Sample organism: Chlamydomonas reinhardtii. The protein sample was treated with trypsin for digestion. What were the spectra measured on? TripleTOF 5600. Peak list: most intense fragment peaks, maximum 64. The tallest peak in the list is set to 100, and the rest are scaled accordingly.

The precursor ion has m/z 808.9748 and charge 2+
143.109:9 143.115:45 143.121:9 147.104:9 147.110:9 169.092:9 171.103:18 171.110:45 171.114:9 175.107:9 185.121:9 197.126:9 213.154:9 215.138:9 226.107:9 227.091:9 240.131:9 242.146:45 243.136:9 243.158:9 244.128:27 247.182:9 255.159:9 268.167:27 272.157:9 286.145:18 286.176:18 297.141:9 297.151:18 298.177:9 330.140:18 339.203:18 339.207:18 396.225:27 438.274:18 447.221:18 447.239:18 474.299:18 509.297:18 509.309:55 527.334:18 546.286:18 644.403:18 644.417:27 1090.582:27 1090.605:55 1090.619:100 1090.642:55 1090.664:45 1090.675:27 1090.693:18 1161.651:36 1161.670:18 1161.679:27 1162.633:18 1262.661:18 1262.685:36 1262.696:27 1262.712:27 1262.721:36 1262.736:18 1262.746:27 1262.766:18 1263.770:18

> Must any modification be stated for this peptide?
No, none.

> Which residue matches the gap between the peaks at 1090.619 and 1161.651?
Gap: 71.032 | Match: alanine (A) | Residue mass: 71.037

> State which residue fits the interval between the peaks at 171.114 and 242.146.
The gap equals 71.032 and corresponds to alanine (A), which has a residue mass of 71.037.

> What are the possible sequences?
AVALTAPSYVVADLVK
Estimated confidence: 0.99

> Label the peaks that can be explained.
{"y1": 147.110, "b2": 171.114, "b3": 242.146, "int ALT-H2O": 268.167, "int ALT": 286.176, "b5-H2O": 438.274, "y4": 474.299, "b6-H2O": 509.309, "y6": 644.403, "y10": 1090.619, "y11": 1161.651, "y12": 1262.696}

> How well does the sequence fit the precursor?
With a calculated m/z of 808.9665, the error comes to +10.2 ppm.

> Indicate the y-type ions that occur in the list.
y1, y4, y6, y10, y11 and y12.

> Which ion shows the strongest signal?
m/z 1090.619: y10, the last 10 residues (PSYVVADLVK), charge 1+.

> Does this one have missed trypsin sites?
It has none.